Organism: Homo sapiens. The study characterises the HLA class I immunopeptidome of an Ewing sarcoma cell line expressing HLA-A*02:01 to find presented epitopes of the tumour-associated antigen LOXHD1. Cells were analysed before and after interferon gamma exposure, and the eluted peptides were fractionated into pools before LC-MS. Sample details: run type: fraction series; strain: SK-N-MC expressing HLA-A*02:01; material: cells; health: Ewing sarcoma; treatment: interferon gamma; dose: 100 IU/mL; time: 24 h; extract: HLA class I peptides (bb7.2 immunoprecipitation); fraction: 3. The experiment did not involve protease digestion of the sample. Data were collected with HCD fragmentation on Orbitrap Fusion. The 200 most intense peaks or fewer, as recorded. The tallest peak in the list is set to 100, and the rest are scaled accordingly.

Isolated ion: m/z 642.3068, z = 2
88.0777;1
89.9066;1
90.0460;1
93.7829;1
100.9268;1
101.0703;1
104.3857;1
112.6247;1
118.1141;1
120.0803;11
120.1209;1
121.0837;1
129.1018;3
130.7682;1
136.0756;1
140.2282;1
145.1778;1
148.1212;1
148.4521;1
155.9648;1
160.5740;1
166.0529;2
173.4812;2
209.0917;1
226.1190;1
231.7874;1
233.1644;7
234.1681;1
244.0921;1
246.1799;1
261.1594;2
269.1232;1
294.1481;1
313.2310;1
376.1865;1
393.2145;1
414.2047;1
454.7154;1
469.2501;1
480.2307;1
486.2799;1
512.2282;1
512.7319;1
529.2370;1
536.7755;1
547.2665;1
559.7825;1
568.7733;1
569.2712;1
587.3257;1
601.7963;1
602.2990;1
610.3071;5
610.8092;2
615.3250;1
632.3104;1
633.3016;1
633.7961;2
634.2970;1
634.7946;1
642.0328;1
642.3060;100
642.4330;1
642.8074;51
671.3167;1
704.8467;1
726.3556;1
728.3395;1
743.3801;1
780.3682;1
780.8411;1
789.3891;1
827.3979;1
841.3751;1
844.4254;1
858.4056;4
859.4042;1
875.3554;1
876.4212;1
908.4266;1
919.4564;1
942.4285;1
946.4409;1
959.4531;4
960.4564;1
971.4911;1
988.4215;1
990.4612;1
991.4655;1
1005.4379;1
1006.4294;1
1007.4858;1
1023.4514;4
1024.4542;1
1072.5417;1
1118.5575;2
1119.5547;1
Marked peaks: 101.0703 imm(Q), 120.0803 imm(F), 121.0837 imm(F) M+1, 166.0529 y1, 233.1644 a2, 234.1681 a2 M+1, 244.0921 DQ internal, 261.1594 b2, 294.1481 y2, 376.1865 b3, 454.7154 y7(2+), 480.2307 y8-CH4SO(2+), 486.2799 RSNK internal, 512.2282 y8(2+), 512.7319 y8(2+) M+1, 529.2370 DQER internal, 536.7755 y9-CH4SO(2+), 559.7825 b9(2+), 568.7733 y9(2+), 569.2712 y9(2+) M+1, 587.3257 y5-CH4SO, 610.3071 parent-CH4SO(2+), 610.8092 parent-CH4SO(2+) M+1, 633.3016 parent-H2O(2+), 633.7961 parent-NH3(2+), 634.2970 parent-NH3(2+) M+1, 634.7946 parent-NH3(2+) M+2, 642.3060 parent(2+), 642.8074 parent(2+) M+1, 780.3682 y6, 789.3891 b6, 844.4254 y7-CH4SO, 858.4056 b7-H2O, 859.4042 b7-H2O M+1, 876.4212 b7, 908.4266 y7, 959.4531 y8-CH4SO, 960.4564 y8-CH4SO M+1, 990.4612 b8, 991.4655 b8 M+1, 1005.4379 y8-H2O, 1006.4294 y8-NH3, 1023.4514 y8, 1024.4542 y8 M+1, 1072.5417 y9-CH4SO, 1118.5575 b9, 1119.5547 b9 M+1
Candidates, best first:
1. FLDQERSNKM[Oxidation]: 0.99
Modified residues: oxidation on M10
Share of listed intensity explained: 90%
Backbone bonds with an ion: 8 of 9
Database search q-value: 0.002
Protein's organism: Homo sapiens
Observed mass: 1282.599 Da
Order not fixed by the main ion series: E5-R6